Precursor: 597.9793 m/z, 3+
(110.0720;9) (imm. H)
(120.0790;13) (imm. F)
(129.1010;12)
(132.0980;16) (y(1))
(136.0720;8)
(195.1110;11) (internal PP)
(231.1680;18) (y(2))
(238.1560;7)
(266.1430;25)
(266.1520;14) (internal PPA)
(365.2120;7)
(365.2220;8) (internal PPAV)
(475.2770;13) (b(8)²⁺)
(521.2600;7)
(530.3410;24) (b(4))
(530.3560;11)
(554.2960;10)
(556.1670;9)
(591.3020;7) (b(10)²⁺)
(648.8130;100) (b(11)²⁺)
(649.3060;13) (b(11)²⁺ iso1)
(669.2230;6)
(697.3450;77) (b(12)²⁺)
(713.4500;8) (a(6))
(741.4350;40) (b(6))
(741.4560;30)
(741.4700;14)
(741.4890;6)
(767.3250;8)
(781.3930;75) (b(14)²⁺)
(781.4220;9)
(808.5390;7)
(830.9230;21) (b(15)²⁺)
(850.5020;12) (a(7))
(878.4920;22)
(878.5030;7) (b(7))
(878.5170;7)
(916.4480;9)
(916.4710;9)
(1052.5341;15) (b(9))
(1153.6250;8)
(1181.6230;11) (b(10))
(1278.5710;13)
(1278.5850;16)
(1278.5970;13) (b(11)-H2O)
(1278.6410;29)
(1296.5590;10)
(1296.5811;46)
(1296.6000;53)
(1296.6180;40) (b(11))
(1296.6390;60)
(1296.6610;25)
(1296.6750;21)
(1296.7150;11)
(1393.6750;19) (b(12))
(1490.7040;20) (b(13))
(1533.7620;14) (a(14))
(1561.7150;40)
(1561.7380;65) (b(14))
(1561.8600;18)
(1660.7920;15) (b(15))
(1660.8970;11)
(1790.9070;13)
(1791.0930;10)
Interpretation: RIIFPNHACEDPPAVL (99%)
PTMs: none; Share of listed intensity explained: 53%; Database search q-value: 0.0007; Organism: Homo sapiens

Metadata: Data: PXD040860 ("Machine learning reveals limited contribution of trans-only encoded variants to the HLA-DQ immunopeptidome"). The sample derives from Homo sapiens. Sample details: run type: fraction series; strain: IHW09060; material: HLA-homozygous B lymphoblastoid cells; medium: RPMI with 15% fetal bovine serum and sodium pyruvate; extract: HLA-DQ-bound peptides (SPVL3 antibody affinity eluate); fraction: RP-HPLC fraction 22. No protease was added before measurement. The data come from TripleTOF 5600.